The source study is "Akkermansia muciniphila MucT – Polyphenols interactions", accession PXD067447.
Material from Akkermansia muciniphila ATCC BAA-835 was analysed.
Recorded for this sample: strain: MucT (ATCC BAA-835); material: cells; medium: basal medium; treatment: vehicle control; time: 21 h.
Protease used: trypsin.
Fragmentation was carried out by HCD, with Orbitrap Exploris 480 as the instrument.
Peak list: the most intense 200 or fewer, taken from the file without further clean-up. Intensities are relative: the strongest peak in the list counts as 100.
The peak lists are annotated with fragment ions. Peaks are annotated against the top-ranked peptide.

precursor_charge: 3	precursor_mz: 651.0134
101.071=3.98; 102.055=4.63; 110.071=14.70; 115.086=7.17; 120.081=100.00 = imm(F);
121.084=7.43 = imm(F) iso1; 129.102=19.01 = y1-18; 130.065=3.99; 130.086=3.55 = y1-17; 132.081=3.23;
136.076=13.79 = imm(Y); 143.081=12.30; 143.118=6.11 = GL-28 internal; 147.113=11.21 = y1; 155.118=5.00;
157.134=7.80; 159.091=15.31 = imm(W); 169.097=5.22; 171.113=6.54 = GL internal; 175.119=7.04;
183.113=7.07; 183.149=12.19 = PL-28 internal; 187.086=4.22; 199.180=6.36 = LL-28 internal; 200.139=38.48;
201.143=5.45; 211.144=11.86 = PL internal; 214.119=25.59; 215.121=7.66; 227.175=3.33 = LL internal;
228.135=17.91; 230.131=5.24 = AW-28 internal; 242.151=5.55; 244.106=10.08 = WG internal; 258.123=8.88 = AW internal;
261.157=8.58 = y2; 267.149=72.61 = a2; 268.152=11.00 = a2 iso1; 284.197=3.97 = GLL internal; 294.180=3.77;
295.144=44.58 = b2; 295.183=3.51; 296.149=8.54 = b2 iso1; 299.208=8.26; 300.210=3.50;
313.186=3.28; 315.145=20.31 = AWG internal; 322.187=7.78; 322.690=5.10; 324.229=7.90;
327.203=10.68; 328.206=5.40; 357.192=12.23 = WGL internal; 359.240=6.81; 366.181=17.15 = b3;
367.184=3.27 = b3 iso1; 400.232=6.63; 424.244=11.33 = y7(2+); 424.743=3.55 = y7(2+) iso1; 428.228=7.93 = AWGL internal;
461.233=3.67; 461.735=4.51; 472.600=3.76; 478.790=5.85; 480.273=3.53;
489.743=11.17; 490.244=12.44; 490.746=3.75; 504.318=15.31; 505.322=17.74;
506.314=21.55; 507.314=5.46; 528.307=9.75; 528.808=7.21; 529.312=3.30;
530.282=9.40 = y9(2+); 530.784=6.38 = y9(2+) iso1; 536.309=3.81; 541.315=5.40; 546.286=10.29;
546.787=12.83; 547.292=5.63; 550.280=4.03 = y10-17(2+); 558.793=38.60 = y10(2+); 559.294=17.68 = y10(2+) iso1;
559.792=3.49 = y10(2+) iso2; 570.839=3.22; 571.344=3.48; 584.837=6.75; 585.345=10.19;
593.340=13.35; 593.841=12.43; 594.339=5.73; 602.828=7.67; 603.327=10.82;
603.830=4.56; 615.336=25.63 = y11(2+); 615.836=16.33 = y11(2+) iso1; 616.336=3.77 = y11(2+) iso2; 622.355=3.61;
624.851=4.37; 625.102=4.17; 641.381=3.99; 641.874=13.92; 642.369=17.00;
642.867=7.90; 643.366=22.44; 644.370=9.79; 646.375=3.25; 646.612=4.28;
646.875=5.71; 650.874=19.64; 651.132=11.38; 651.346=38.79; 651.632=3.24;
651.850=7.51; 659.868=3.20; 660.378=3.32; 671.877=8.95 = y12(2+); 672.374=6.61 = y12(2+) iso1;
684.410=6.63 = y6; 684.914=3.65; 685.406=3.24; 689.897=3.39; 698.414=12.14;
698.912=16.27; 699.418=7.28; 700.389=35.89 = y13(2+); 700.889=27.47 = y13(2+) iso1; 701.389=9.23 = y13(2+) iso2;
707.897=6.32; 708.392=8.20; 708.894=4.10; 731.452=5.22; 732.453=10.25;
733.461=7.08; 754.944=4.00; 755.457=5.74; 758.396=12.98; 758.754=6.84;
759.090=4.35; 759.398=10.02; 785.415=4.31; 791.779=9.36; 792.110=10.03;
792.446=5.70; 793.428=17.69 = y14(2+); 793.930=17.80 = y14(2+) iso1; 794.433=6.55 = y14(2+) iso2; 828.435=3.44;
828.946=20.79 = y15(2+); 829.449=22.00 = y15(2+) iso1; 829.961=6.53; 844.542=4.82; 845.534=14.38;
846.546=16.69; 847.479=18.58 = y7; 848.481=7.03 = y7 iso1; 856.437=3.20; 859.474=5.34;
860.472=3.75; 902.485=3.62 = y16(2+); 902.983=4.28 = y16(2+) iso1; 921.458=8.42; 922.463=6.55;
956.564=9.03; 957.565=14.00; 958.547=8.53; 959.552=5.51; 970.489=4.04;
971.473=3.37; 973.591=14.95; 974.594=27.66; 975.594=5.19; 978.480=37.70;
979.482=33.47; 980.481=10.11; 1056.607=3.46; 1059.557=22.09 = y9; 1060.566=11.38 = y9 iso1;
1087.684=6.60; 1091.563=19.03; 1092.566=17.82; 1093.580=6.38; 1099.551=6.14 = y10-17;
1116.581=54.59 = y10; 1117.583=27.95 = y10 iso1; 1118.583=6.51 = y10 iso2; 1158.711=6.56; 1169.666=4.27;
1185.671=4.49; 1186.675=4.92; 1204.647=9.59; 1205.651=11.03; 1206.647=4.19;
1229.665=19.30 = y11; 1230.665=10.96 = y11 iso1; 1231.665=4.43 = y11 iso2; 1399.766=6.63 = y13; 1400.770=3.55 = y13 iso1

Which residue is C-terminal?
Lysine, i.e. K.

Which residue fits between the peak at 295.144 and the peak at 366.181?
The observed gap, 71.037, agrees with the residue mass of alanine (A), 71.037.

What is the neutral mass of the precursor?
From (m/z − 1.00728) × 3 we get 1950.018 Da.

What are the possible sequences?
  FFAWGLLGPDYRGPLNK (prob. 0.99)
Probably mixed in: NLVKRLQGFEPILLGYDHFLAR, charge 4, m/z 650.62; its peaks: 175.119 (y1); 228.135 (b2); 327.203 (b3); 359.240 (y3); 643.366 (y5); 758.396 (y6); 921.458 (y7); 978.480 (y8); 1091.563 (y9); 1185.671 (b10); 1204.647 (y10)